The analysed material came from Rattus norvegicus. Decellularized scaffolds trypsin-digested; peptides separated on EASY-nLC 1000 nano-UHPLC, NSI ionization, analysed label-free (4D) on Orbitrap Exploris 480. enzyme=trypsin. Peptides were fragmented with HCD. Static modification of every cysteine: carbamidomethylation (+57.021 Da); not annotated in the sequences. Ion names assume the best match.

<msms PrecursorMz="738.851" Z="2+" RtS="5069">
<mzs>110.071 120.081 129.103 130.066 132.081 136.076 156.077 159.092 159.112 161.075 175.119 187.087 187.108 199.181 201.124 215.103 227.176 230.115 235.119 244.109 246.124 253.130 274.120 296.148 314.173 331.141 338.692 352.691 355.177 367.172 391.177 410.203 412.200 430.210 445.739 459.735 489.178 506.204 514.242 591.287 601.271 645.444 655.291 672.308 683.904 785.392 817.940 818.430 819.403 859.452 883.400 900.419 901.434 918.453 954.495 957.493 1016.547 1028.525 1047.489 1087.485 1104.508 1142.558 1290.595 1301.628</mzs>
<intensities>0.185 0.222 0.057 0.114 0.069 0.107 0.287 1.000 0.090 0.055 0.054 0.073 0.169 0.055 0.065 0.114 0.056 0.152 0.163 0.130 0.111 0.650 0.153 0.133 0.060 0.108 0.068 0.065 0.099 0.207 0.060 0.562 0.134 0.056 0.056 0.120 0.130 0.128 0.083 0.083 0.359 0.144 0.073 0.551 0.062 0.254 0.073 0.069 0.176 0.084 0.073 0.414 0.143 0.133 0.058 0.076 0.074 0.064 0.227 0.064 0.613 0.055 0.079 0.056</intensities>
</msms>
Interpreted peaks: 156.077 (y1 +H); 253.130 (y2 +P); 367.172 (y3 +N); 514.242 (y4 +F); 601.271 (y5 +S); 672.308 (y6 +A); 785.392 (y7 +L); 900.419 (y8 +D); 1047.489 (y9 +F); 1104.508 (y10 +G); 1290.595 (y11 +W); 187.108 (b2 +VS); 430.210 (b4 +WG); 235.119 (y2-H2O); 655.291 (y6-NH3); 883.400 (y8-NH3); 1087.485 (y10-NH3); 355.177 (b3-H2O); 412.200 (b4-H2O); 159.112 (a2); 244.109 (WG internal); 246.124 (SW-CO internal); 274.120 (SW internal); 331.141 (SWG internal); 391.177 (WGF internal); 506.204 (WGFD internal); 110.071 (imm(H)); 120.081 (imm(F)); 159.092 (imm(W))
Peptide: VSWGFDLASFNPH
Confidence: confident, 99%
Next best: none in contention
Matched intensity: 66%
Cleavages seen: 11 of 12
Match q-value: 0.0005
Source protein: Serum paraoxonase/arylesterase 2 (Pon2, Q6AXM8)
Location: 102-114
Species: Rattus norvegicus
Specificity: one end was not made by the enzyme
Stretches of unproven order: V1-S2